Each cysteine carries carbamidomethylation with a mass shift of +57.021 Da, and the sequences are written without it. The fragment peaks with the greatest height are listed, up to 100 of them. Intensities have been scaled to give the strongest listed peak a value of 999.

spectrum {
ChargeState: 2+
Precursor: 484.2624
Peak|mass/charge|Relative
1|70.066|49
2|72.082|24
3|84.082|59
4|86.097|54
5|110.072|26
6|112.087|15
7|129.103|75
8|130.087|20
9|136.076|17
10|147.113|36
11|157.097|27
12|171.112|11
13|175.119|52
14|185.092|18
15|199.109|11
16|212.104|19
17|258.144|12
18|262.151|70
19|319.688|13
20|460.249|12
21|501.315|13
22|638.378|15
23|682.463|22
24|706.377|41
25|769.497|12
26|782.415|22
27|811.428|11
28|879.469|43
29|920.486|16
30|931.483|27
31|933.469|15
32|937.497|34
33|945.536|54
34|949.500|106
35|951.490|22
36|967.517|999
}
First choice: not identified

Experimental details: Taxon: Sordaria macrospora. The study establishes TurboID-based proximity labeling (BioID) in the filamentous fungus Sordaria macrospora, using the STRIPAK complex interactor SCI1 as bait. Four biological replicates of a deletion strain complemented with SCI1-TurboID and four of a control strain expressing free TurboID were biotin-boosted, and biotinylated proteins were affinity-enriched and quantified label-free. The peptides result from digestion with trypsin. MS instrument: Q Exactive HF. Where isotope peaks gave a fragment's charge, it was converted to its singly charged m/z.